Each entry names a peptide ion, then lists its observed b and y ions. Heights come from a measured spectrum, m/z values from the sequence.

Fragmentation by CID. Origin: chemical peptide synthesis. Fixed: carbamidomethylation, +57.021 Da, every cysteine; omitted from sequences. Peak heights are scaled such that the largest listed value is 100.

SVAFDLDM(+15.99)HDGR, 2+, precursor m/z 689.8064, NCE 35
232.140;18.8 <y_2>
258.145;10.0 <b_3>
347.167;7.5 <y_3>
405.213;3.8 <b_4>
430.190;6.2 <y_7(2+)>
484.226;15.0 <y_4>
487.703;7.5 <y_8(2+)>
520.240;7.5 <b_5>
561.238;37.5 <y_9(2+)>
596.756;100.0 <y_10(2+)>
631.262;27.5 <y_5>
633.324;3.8 <b_6>
646.290;5.0 <y_11(2+)>
746.289;27.5 <y_6>
748.351;7.5 <b_7>
859.373;30.0 <y_7>
895.387;1.2 <b_8>
974.400;42.5 <y_8>
1032.446;6.2 <b_9>
1121.468;15.0 <y_9>
1147.472;37.5 <b_10>
1192.505;16.2 <y_10>
1204.494;3.8 <b_11>

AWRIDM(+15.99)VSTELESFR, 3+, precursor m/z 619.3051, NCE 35
322.187;4.0 <y_2>
326.177;2.0 <y_5(2+)>
390.698;2.0 <y_6(2+)>
395.189;2.0 <b_6(2+)>
409.219;13.0 <y_3>
414.225;2.0 <b_3>
441.222;4.0 <y_7(2+)>
444.723;6.0 <b_7(2+)>
484.738;4.0 <y_8(2+)>
488.239;10.0 <b_8(2+)>
527.309;3.0 <b_4>
534.272;5.0 <y_9(2+)>
538.262;28.0 <y_4>
603.285;21.0 <b_10(2+)>
607.790;100.0 <y_10(2+)>
642.336;3.0 <b_5>
651.346;21.0 <y_5>
659.827;18.0 <b_11(2+)>
721.845;1.0 <y_12(2+)>
724.348;7.0 <b_12(2+)>
767.864;4.0 <b_13(2+)>
780.389;10.0 <y_6>
789.371;4.0 <b_6>
799.896;6.0 <y_13(2+)>
841.398;3.0 <b_14(2+)>
881.436;10.0 <y_7>
888.440;6.0 <b_7>
968.468;4.0 <y_8>
975.472;4.0 <b_8>
1205.562;2.0 <b_10>

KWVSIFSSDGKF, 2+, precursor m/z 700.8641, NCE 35
294.181;5.0 <y_2>
315.182;9.0 <b_2>
351.203;29.0 <y_3>
414.250;25.0 <b_3>
466.230;7.0 <y_4>
468.253;4.0 <b_8(2+)>
494.243;3.0 <y_9(2+)>
501.282;10.0 <b_4>
525.766;1.0 <b_9(2+)>
553.262;15.0 <y_5>
554.277;4.0 <b_10(2+)>
614.366;67.0 <b_5>
618.325;30.0 <b_11(2+)>
636.817;7.0 <y_11(2+)>
640.294;36.0 <y_6>
761.434;43.0 <b_6>
787.362;69.0 <y_7>
848.466;19.0 <b_7>
900.446;20.0 <y_8>
935.499;13.0 <b_8>
987.478;94.0 <y_9>
1050.526;80.0 <b_9>
1086.547;80.0 <y_10>
1107.547;36.0 <b_10>
1235.642;10.0 <b_11>
1272.626;100.0 <y_11>

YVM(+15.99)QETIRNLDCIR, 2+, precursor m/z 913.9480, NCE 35
448.234;100.0 <y_3>
530.290;2.0 <y_8(2+)>
563.261;6.0 <y_4>
580.814;7.0 <y_9(2+)>
645.335;1.0 <y_10(2+)>
667.276;1.0 <b_5>
676.345;4.0 <y_5>
690.335;1.0 <b_11(2+)>
709.364;5.0 <y_11(2+)>
768.323;3.0 <b_6>
770.350;1.0 <b_12(2+)>
782.882;3.0 <y_12(2+)>
790.388;8.0 <y_6>
826.892;2.0 <b_13(2+)>
832.416;2.0 <y_13(2+)>
1037.508;3.0 <b_8>
1151.551;1.0 <b_9>
1160.620;2.0 <y_9>
1264.635;3.0 <b_10>
1379.662;60.0 <b_11>
1539.693;1.0 <b_12>
1652.777;5.0 <b_13>

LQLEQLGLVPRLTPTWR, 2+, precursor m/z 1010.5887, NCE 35
355.234;4.0 <b_3>
361.198;5.1 <y_2>
462.246;1.0 <y_3>
484.277;5.1 <b_4>
513.796;4.0 <y_8(2+)>
559.299;23.2 <y_4>
563.330;5.1 <y_9(2+)>
612.335;4.0 <b_5>
619.872;3.0 <y_10(2+)>
624.377;5.1 <b_11(2+)>
648.383;11.1 <y_11(2+)>
660.346;11.1 <y_5>
680.919;5.1 <b_12(2+)>
704.925;11.1 <y_12(2+)>
725.419;5.1 <b_6>
768.954;100.0 <y_13(2+)>
773.430;16.2 <y_6>
782.441;11.1 <b_7>
833.475;8.1 <y_14(2+)>
890.017;16.2 <y_15(2+)>
895.525;15.1 <b_8>
923.533;5.1 <b_16(2+)>
929.532;2.0 <y_7>
954.047;3.0 <y_16(2+)>
994.593;10.1 <b_9>
1026.584;12.1 <y_8>
1091.646;2.0 <b_10>
1125.653;5.1 <y_9>
1238.737;2.0 <y_10>
1247.747;11.1 <b_11>
1295.758;6.1 <y_11>
1360.831;8.1 <b_12>
1408.842;3.0 <y_12>
1461.879;22.2 <b_13>
1659.979;7.1 <b_15>
1846.058;20.2 <b_16>